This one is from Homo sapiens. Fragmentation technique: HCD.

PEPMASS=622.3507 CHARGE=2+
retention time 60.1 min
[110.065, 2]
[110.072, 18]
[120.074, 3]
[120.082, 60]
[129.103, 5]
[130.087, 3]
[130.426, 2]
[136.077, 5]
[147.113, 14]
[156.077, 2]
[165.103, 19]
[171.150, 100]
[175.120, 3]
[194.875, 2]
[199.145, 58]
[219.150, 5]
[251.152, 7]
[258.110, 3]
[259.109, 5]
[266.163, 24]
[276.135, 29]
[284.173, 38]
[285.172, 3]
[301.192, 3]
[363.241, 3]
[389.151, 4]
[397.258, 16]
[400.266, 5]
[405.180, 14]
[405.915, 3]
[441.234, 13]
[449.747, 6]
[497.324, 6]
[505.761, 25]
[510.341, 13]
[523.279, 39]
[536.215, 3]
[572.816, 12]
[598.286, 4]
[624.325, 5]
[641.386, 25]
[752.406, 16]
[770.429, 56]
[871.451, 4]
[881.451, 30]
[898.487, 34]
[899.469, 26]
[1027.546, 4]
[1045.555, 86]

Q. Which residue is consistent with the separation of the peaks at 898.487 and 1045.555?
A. Gap: 147.068 | Match: phenylalanine (F) | Residue mass: 147.068

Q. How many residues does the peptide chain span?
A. Residue count: 10.

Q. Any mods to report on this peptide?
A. Nope.

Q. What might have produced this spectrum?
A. VVFQEMLLHK (99%)

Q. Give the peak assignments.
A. 110.072 H immonium, 120.082 F immonium, 129.103 y1-H2O, 130.087 y1-NH3, 147.113 y1, 171.150 a2, 199.145 b2, 251.152 internal LH, 258.110 internal QE, 266.163 y2-H2O, 276.135 internal FQ, 284.173 y2, 389.151 internal QEM, 397.258 y3, 405.180 internal FQE, 441.234 y7-NH3^2, 449.747 y7^2, 510.341 y4, 523.279 y8^2, 572.816 y9^2, 641.386 y5, 770.429 y6, 881.451 y7-NH3, 898.487 y7, 1027.546 y8-H2O, 1045.555 y8